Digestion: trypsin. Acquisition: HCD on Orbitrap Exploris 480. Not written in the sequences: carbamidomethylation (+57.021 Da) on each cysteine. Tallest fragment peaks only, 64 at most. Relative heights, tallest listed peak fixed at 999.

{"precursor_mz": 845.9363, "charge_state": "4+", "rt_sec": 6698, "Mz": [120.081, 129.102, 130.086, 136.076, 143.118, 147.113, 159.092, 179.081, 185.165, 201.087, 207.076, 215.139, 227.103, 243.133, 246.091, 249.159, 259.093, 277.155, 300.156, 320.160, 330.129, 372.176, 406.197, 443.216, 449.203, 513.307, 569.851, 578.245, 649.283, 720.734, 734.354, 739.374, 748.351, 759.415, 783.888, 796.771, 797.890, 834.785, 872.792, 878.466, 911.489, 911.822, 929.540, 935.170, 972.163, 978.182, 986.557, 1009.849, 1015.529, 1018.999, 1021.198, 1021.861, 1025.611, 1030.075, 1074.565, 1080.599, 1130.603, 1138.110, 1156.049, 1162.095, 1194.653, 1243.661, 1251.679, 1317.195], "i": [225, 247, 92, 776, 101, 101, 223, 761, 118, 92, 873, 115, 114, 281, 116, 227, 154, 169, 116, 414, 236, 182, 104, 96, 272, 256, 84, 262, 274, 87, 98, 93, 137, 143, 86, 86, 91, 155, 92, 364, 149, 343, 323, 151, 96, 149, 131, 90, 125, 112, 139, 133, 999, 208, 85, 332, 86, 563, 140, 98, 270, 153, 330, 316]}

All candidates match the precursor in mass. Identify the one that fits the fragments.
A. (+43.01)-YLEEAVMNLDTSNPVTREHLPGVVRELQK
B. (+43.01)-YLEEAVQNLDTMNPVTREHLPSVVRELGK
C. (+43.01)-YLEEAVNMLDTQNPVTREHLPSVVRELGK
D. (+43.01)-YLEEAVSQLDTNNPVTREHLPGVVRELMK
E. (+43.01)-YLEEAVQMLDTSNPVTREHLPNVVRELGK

A, peptide (+43.01)-YLEEAVMNLDTSNPVTREHLPGVVRELQK. Ion matches (b and y): 26 for A, 13 for B, 19 for C, 13 for D and 13 for E.

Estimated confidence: probable
Matched peaks: y1-18 = 129.10, y1-17 = 130.09, immonium Y = 136.08, y1 = 147.11, a1 = 179.08, internal EA = 201.09, b1 = 207.08, internal LE-28 = 215.14, internal LE = 243.13, internal MN = 246.09, internal EE = 259.09, internal EAV = 300.16, b2 = 320.16, internal EEA = 330.13, internal LEE = 372.18, internal LEEA = 443.22, b3 = 449.20, y9^2 = 513.31, y10^2 = 569.85, b4 = 578.25, b5 = 649.28, y19^3 = 720.73, b6 = 748.35, y21^3 = 796.77, y22^3 = 834.79, y23^3 = 878.47, y24^3 = 911.49, y24^3+i = 911.82, y16^2 = 929.54, y25^3 = 935.17, y26^3 = 978.18, y17^2 = 986.56, y27^3 = 1021.20, y9 = 1025.61, y18^2 = 1030.08, y19^2 = 1080.60, y20^2 = 1138.11, y21^2 = 1194.65, y22^2 = 1251.68, y23^2 = 1317.20